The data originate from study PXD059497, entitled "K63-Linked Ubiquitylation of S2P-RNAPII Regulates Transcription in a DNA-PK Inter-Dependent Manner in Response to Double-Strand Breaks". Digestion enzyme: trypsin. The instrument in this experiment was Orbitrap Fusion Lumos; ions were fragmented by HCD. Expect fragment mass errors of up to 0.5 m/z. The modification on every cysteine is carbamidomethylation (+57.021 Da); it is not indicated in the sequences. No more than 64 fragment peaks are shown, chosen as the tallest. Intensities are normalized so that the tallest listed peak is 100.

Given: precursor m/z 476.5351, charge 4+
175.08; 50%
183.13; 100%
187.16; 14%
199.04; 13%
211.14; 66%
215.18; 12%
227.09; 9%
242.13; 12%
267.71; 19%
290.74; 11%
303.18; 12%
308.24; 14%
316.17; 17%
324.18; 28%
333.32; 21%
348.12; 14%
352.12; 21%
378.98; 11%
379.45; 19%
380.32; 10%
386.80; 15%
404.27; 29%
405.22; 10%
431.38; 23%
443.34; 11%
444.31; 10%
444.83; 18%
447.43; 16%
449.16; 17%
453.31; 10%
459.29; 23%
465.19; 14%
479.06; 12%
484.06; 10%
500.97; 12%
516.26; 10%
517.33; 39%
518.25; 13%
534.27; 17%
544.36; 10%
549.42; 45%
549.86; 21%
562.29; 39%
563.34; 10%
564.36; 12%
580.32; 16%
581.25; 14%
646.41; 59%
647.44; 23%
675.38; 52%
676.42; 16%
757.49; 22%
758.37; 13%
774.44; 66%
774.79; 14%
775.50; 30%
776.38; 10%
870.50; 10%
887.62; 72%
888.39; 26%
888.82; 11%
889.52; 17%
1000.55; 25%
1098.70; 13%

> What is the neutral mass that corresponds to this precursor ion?
Applying (m/z − 1.00728) × 4 yields 1902.111 Da.

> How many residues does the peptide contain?
Number of residues: 16.

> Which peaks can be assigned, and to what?
175.08	y1+
303.18	y2+
404.27	y3+
517.33	y4+
646.41	y5+
774.44	y6+
887.62	y7+
1000.55	y8+
500.97	y8++
549.42	y9++
580.32	b5+
290.74	b5++
870.50	y7-NH3+
211.14	b2-H2O+
324.18	b3-H2O+
562.29	b5-H2O+
675.38	b6-H2O+
443.34	b8-H2O++
405.22	y3+ 13C
518.25	y4+ 13C
563.34	b5-H2O+ 13C
647.44	y5+ 13C
676.42	b6-H2O+ 13C

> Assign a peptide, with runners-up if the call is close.
MPLHTIIPLLQELTKR
Reliability: 99%

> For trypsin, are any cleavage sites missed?
It contains 1, located after K15.

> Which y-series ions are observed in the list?
y1, y2, y3, y4, y5, y6, y7, y8 and y9.

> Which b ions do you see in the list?
b5.

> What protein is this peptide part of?
WD repeat-containing protein 43 (WDR43, Q15061), residues 497 to 512.